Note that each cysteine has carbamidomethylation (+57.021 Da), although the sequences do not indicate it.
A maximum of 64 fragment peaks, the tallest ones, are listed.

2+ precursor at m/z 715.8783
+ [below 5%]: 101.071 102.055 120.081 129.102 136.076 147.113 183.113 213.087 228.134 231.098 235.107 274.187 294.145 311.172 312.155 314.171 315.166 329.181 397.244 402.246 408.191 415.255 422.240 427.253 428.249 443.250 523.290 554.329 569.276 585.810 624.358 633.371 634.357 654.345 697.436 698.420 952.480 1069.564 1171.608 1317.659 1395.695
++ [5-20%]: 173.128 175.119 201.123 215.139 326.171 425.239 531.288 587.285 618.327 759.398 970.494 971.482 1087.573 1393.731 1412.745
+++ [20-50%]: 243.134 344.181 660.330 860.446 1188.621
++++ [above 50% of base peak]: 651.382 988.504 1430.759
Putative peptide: LETVQTVEEQVR
Assignment confidence: high
PTMs: none | Calculated mass: 1429.7413 Da | Precursor error: +0.5 ppm | Matched intensity: 59% | Bond coverage: 11 of 11 | Order taken from the database: none
Assignments: [(175.119, "y1"), (274.187, "y2"), (402.246, "y3"), (531.288, "y4"), (660.330, "y5"), (759.398, "y6"), (860.446, "y7"), (988.504, "y8"), (1087.573, "y9"), (1188.621, "y10"), (1317.659, "y11"), (243.134, "b2"), (344.181, "b3"), (443.250, "b4"), (970.494, "y8-H2O"), (971.482, "y8-NH3"), (1069.564, "y9-H2O"), (585.810, "y10-H2O^2"), (326.171, "b3-H2O"), (425.239, "b4-H2O"), (654.345, "b6-H2O"), (215.139, "a2"), (415.255, "a4"), (173.128, "internal TV-CO"), (183.113, "internal TV-H2O"), (201.123, "internal TV"), (213.087, "internal ET-H2O"), (228.134, "internal VQ"), (231.098, "internal ET"), (311.172, "internal TVQ-H2O"), (329.181, "internal TVQ"), (428.249, "internal VQTV"), (101.071, "imm(Q)"), (102.055, "imm(E)")]

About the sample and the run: Organism(s): Nicotiana benthamiana. Conditions of this sample: material: leaf nuclear fractions and isolated Cajal bodies; extract: fluorescence-activated sorted nuclei and particles, crosslink reversed; method: label-free, Orbitrap Exploris 480, top20 HCD; pooled peak list. The digest was prepared with trypsin. Peaks come from MaxQuant's processed lists, in which most multiply charged fragments are given as 1+.